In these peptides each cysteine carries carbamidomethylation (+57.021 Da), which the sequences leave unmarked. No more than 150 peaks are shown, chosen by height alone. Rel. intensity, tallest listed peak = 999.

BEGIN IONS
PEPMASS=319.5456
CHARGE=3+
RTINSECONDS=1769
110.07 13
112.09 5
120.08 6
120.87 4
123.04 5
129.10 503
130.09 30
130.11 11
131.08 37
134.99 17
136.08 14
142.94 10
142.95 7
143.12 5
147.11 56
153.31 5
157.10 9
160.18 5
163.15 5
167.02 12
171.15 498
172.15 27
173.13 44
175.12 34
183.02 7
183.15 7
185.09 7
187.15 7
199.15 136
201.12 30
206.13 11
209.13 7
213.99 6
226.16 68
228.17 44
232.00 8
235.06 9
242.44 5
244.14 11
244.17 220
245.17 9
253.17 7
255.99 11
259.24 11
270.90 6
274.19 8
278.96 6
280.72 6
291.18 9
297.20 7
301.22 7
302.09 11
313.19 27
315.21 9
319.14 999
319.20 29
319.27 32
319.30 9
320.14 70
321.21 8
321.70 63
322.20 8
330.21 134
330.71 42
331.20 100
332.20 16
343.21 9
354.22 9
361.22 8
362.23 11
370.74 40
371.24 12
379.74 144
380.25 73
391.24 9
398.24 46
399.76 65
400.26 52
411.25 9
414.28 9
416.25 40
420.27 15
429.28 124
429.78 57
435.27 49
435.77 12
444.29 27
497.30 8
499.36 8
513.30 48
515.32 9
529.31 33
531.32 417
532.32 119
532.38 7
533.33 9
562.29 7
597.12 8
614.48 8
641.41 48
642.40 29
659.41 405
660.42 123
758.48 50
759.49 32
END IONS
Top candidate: VVVKSLSPK - firm, 99%
Modified residues: none
Elemental formula: C44H81N11O12
Monoisotopic mass: 955.6066 Da
Precursor error: +8.7 ppm
Cleavages seen: 8 of 8
Measured neutral mass: 955.615 Da
Matched peaks: 129.10 y1-H2O, 130.09 y1-NH3, 130.11 y1-H2O isotope, 147.11 y1, 157.10 y3-H2O 2+, 171.15 a2, 172.15 a2 isotope, 173.13 internal SL-CO, 185.09 internal SP, 199.15 b2, 201.12 internal SL, 226.16 y2-H2O, 228.17 internal VK, 244.17 y2, 245.17 y2 isotope, 297.20 internal VKS-H2O, 313.19 y3-H2O, 315.21 internal VKS, 321.21 y6-H2O 2+, 321.70 y6-NH3 2+, 322.20 y6-NH3 2+ isotope, 330.21 y6 2+, 330.71 y6 2+ isotope, 331.20 y3, 332.20 y3 isotope, 370.74 y7-H2O 2+, 371.24 y7-H2O 2+ isotope, 379.74 y7 2+, 380.25 y7 2+ isotope, 416.25 internal KSLS, 420.27 y8-H2O 2+, 429.28 y8 2+, 429.78 y8 2+ isotope, 444.29 y4, 513.30 y5-H2O, 531.32 y5, 532.32 y5 isotope, 641.41 y6-H2O, 659.41 y6, 660.42 y6 isotope, 758.48 y7, 759.49 y7 isotope

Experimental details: Sample from Homo sapiens. Proteins were proteolysed with trypsin. Peptides were fragmented with HCD.